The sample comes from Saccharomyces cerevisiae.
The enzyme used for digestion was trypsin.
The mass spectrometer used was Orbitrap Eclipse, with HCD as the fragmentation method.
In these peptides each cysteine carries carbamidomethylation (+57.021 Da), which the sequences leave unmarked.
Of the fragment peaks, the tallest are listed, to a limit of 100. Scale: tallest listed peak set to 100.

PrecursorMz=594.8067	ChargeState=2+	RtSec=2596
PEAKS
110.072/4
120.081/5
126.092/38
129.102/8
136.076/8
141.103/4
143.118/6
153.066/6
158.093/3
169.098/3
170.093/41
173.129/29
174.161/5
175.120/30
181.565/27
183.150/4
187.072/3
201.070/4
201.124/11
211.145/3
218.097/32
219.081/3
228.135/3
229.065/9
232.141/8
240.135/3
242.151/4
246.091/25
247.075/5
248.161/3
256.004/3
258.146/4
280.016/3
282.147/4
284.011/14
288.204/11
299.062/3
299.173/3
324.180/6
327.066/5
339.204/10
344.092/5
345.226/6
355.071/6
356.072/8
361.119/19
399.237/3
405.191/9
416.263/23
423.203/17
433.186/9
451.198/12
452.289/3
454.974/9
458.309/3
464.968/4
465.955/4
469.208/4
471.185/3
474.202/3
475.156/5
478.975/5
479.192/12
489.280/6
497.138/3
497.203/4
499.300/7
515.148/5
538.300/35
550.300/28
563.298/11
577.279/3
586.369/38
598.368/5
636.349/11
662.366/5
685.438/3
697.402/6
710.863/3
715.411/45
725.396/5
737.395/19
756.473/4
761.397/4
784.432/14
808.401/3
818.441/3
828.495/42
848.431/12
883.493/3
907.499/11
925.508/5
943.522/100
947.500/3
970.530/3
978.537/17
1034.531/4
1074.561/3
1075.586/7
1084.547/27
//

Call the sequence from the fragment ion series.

The 2+ precursor at m/z 594.8067 corresponds to a neutral mass of 1187.599 Da.

From a start of water plus a proton (19.018), the y ions read from the C-terminal end:
y1 175.120: +156.102 = R
y2 288.204: +113.084 = L/I
y3 416.263: +128.059 = Q
y? 586.369: +170.106 = perhaps A + V, or G + L/I (order unknown)
y? 715.411: +129.042 = E
y? 828.495: +113.084 = L/I
y? 943.522: +115.027 = D
y? 1074.561: +131.039 = M
Taking the last y ion from MH+ leaves 114.05 = N

b ions read from the N-terminal end; the starting point is a proton (1.007):
b2 246.091: +245.084 = perhaps M + N (order unknown)
b3 361.119: +115.028 = D
b4 474.202: +113.083 = L/I

Partial sequence: NMDLE<gap 170.106>QLR. I and L are not distinguished.

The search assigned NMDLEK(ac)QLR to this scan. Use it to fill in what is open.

170.106: K(ac), 170.106 by calculation
The peptide's calculated mass is 1187.597 Da.

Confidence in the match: almost certain
Fragment annotation: 943.52: y7, 715.41: y5, 828.50: y6, 586.37: y4, 126.09: immonium K(ac)-NH3, 218.10: a2, 175.12: y1, 246.09: b2, 416.26: y3, 361.12: b3, 288.20: y2, 229.07: b2-NH3, 143.12: immonium K(ac), 697.40: y5-H2O, 925.51: y7-H2O, 344.09: b3-NH3, 474.20: b4, 158.09: y1-NH3, 1074.56: y8, 399.24: y3-NH3